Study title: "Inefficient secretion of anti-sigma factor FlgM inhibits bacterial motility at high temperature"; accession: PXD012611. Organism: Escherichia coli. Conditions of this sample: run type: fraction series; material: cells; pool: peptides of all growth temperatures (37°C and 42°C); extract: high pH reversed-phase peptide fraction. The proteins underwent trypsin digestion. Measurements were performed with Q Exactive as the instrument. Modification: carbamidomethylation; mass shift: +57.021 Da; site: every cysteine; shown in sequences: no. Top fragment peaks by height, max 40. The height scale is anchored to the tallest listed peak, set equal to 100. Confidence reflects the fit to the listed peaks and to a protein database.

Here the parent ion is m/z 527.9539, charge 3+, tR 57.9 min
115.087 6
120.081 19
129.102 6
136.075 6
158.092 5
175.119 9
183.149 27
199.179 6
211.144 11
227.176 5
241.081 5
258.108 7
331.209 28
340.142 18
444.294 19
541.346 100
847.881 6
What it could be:
1. LLQEEEEGLPLVGR (good, 90%)
Mods: none
Formula: C69H116N18O24
Precursor error: -0.7 ppm
Organism: Escherichia coli
Neutral mass: 1580.840 Da
Residues whose order the peaks leave open: Q3-L9, V12-G13
Peak annotations: 158.092 is y1-NH3, 175.119 is y1, 183.149 is LP-CO internal, 199.179 is a2, 211.144 is LP internal, 227.176 is b2, 258.108 is QE internal, 331.209 is y3, 444.294 is y4, 541.346 is y5